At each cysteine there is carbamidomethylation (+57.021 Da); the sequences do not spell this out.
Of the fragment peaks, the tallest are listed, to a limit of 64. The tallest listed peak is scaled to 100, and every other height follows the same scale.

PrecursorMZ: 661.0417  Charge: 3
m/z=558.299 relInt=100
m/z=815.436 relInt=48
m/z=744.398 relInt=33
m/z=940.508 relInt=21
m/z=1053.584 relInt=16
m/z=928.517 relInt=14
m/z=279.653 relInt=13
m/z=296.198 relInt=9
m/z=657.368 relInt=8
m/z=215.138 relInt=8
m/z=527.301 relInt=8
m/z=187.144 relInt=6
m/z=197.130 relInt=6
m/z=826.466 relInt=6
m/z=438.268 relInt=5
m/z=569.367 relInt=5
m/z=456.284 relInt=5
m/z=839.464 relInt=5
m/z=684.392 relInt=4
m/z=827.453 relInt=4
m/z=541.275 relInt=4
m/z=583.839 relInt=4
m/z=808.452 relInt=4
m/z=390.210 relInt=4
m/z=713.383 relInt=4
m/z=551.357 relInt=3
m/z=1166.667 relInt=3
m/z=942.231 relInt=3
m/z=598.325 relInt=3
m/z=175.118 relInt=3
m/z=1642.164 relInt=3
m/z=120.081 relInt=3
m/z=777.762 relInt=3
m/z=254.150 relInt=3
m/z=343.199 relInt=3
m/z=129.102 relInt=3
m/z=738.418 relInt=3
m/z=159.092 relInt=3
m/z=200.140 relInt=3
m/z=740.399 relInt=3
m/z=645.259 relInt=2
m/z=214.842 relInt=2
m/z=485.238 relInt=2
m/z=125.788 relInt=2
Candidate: ITVAALDAANLLASVPASQR
Conf.: confident
Modified residues: none; Elemental formula: C86H149N25O28; Theoretical neutral mass: 1980.1004 Da; Share of listed intensity explained: 84%; Taxon: Mus musculus
What each peak is:
* 175.12 = y1
* 187.14 = a2
* 197.13 = b2-18
* 215.14 = b2
* 279.65 = y5^2+
* 296.20 = b3-18
* 343.20 = internal TVAA
* 390.21 = y3
* 438.27 = b5-18
* 456.28 = b5
* 541.28 = y5-17
* 551.36 = b6-18
* 558.30 = y5
* 569.37 = b6
* 657.37 = y6
* 684.39 = b7
* 744.40 = y7
* 808.45 = b9-18
* 815.44 = y8
* 826.47 = b9
* 928.52 = y9
* 940.51 = b10
* 1053.58 = b11
* 1166.67 = b12

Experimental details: Sample species: Mus musculus. Sample conditions: material: primary myoblasts; genotype: floxed control (Tnf flox); time: 2 days differentiation; extract: cytoplasmic protein fraction. Proteolysis was carried out with trypsin. Instrument: Orbitrap Exploris 480 (fragmentation by HCD).